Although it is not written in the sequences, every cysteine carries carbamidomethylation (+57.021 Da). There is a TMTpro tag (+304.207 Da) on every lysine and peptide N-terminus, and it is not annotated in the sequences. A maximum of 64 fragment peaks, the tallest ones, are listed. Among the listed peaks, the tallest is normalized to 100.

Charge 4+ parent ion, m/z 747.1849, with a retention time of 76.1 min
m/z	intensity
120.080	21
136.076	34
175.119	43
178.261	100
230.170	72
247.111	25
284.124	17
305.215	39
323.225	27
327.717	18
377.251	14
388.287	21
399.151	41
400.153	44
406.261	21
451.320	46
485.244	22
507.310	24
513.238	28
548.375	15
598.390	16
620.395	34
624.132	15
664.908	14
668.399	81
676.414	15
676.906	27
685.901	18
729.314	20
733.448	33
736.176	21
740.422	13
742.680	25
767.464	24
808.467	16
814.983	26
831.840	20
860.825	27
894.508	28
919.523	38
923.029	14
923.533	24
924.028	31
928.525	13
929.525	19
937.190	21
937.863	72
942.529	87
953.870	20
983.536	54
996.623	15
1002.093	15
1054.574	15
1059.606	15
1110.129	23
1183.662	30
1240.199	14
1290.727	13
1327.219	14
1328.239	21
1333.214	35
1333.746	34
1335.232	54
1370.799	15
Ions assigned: 175.12 y1 +R, 996.62 y5, 1370.80 y9, 685.90 y9²⁺, 1002.09 y12²⁺ +AKE, 668.40 y12³⁺, 1059.61 y13²⁺ +D, 1110.13 y14²⁺ +T, 740.42 y14³⁺, 1183.66 y15²⁺ +F, 1240.20 y16²⁺ +I, 1290.73 y17²⁺ +T, 860.83 y17³⁺, 406.26 b1 +T, 507.31 b2 +T, 620.40 b3 +I, 767.46 b4 +F, 983.54 b6 +TD, 1054.57 b7 +A, 808.47 b9²⁺ +KE, 937.86 b17³⁺, 742.68 precursor-H2O⁴⁺, 120.08 imm. F, 305.22 intact tag
Call: TTIFTDAKESSTVFELKR [99%]
Calculated mass: 2984.7004 Da
Error: +3.4 ppm
Share of listed intensity explained: 36%

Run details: The material is from Mus musculus. Conditions of this sample: material: heart. Enzyme used for proteolysis: trypsin. Which instrument and fragmentation? Orbitrap Fusion Lumos and HCD.